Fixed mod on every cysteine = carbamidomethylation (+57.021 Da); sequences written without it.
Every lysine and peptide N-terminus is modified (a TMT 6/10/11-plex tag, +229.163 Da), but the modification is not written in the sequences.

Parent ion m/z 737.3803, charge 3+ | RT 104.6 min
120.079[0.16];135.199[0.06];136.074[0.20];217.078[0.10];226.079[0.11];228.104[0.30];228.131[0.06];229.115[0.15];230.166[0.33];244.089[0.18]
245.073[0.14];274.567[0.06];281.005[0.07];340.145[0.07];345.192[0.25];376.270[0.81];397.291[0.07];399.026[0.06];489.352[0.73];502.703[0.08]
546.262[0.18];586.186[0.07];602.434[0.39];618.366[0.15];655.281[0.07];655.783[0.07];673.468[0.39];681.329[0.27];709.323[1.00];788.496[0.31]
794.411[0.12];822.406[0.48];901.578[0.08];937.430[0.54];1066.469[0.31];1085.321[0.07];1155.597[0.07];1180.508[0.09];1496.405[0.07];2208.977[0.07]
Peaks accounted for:
376.27,y1
489.35,y2
602.43,y3
673.47,y4
788.50,y5
901.58,y6
345.19,b1
546.26,b4
709.32,b5
822.41,b6
937.43,b7
1066.47,b8
1180.51,b9
681.33,a5
794.41,a6
217.08,internal DE-CO
226.08,internal EN-H2O
229.12,internal ID
244.09,internal EN
245.07,internal DE
136.07,imm(Y)
230.17,intact tag
Ranked matches:
1) DGSGYIDENELDALLK (almost certain)
Theoretical neutral mass: 2209.1520 Da; Precursor mass error: -14.9 ppm; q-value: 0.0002; Source protein: Calretinin (Calb2, Q08331); Neutral mass: 2209.119 Da; Stretches of unproven order: G2-G4

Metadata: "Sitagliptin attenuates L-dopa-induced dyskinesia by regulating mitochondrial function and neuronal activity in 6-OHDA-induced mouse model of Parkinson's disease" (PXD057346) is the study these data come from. Material from Mus musculus was analysed. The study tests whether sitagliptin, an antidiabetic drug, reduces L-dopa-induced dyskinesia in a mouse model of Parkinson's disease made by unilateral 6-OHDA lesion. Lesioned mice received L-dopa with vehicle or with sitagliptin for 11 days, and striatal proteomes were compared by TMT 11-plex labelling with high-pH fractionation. Sample conditions: run type: fraction series; material: striatum; mixed conditions: vehicle + L-dopa and sitagliptin + L-dopa; fraction: fraction 05. The digesting enzyme was trypsin. Measured on Orbitrap Exploris 240 (HCD).